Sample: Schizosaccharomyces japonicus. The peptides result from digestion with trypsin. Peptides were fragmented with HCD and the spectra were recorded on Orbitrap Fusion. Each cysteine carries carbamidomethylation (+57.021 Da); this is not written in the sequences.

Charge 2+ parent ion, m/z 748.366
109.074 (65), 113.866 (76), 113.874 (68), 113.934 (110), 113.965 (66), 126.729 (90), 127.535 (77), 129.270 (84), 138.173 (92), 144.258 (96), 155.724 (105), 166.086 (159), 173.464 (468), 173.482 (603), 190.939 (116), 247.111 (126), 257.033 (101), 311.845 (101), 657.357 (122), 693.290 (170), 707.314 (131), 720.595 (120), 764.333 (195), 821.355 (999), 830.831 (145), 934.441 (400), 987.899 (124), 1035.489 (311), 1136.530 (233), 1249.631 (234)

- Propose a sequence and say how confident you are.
  VM[Oxidation]LTTLGASGDVCR - confident

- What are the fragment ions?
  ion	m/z
b2	247.111
b6-18	657.357
y6	693.290
y7	764.333
y8	821.355
y9	934.441
y10	1035.489
y11	1136.530
y12	1249.631

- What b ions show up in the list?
  b2.

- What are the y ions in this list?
  y6, y7, y8, y9, y10, y11 and y12.

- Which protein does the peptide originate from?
  assimilatory sulfite reductase (NADPH) (sir1, B6K8E8), residues 1003 to 1016.